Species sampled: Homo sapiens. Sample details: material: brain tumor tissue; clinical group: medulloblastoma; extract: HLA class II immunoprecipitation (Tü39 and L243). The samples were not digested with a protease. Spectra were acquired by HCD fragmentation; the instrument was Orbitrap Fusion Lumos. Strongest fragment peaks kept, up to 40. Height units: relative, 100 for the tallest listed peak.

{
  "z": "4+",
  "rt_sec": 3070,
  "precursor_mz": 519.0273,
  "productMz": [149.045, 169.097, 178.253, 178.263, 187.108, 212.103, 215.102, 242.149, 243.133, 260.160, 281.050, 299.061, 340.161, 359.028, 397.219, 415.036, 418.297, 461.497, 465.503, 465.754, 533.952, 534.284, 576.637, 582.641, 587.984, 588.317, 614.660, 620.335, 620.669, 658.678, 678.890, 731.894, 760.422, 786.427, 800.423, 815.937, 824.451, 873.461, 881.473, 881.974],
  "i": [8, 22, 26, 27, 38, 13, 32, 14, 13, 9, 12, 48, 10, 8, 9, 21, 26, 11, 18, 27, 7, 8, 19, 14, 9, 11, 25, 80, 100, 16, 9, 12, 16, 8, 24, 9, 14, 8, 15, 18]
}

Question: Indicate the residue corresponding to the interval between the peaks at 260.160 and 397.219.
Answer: With a residue mass of 137.059, histidine (H) matches the gap of 137.059.

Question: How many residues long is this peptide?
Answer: 17 residues.

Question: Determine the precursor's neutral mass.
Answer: (m/z − 1.00728) × 4 = 2072.080 Da.

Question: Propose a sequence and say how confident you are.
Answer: VDPNQYYKIRSQAIHQL
Assignment confidence: 0.99
Other possibilities: none close

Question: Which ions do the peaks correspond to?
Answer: 187.108 a2; 215.102 b2; 242.149 y2-18; 243.133 y2-17; 260.160 y2; 340.161 internal PNQ; 397.219 y3; 465.503 y15^4+; 465.754 y15^4+ 13C; 587.984 y14^3+; 588.317 y14^3+ 13C; 620.335 y15^3+; 620.669 y15^3+ 13C; 658.678 y16^3+; 678.890 y11^2+; 760.422 y12^2+; 815.937 y13-17^2+; 824.451 y13^2+; 881.473 y14^2+; 881.974 y14^2+ 13C